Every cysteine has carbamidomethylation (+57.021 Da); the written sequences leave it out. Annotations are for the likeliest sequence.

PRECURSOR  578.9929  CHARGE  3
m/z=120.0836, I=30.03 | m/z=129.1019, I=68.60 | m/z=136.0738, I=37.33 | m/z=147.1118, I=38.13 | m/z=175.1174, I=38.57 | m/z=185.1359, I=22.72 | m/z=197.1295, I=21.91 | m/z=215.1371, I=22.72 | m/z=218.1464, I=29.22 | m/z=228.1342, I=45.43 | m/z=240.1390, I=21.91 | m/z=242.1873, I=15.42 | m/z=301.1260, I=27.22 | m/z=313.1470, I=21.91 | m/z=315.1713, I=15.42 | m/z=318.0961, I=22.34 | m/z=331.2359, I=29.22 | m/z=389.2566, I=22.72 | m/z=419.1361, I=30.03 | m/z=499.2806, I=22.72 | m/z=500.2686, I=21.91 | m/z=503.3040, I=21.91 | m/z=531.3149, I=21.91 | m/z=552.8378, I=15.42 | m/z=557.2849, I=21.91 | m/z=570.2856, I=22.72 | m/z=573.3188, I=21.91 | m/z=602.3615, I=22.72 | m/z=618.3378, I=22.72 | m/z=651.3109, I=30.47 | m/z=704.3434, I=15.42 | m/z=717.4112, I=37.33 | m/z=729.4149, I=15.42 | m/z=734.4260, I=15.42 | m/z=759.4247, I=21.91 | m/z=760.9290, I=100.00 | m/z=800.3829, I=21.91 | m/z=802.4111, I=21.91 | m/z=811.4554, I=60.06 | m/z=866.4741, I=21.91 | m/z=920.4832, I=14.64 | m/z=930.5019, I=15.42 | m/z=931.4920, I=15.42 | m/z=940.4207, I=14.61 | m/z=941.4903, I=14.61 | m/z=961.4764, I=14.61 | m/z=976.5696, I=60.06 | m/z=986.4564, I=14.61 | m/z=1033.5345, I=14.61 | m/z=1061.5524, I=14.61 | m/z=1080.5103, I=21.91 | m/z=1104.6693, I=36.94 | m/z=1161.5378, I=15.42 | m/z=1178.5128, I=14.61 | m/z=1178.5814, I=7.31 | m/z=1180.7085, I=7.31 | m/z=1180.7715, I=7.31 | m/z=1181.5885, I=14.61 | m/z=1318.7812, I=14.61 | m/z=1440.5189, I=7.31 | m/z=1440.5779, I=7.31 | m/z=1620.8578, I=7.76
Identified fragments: 147.1118 -> y1 | 218.1464 -> y2 | 331.2359 -> y3 | 976.5696 -> y8 | 1104.6693 -> y9 | 552.8378 -> y9 2+ | 1318.7812 -> y11 | 717.4112 -> y12 2+ | 760.9290 -> y13 2+ | 811.4554 -> y14 2+ | 215.1371 -> b2 | 759.4247 -> b13 2+ | 129.1019 -> y1-H2O | 197.1295 -> b2-H2O | 573.3188 -> precursor-NH3 3+ | 389.2566 -> IFK internal | 120.0836 -> F immonium
Interpretation: LTSDDVKEQIFKLAK (0.99)
PTMs: none
Explained intensity: 42%
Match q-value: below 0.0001

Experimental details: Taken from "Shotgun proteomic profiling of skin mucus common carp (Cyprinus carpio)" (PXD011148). Sample from Cyprinus carpio. The sample: material: skin mucus; treatment: Ichthyophthirius multifiliis exposure by cohabitation; time: 9 days post-exposure; group: exposed 9 days. Digestion of the proteins employed trypsin. The spectra were recorded on TripleTOF 5600.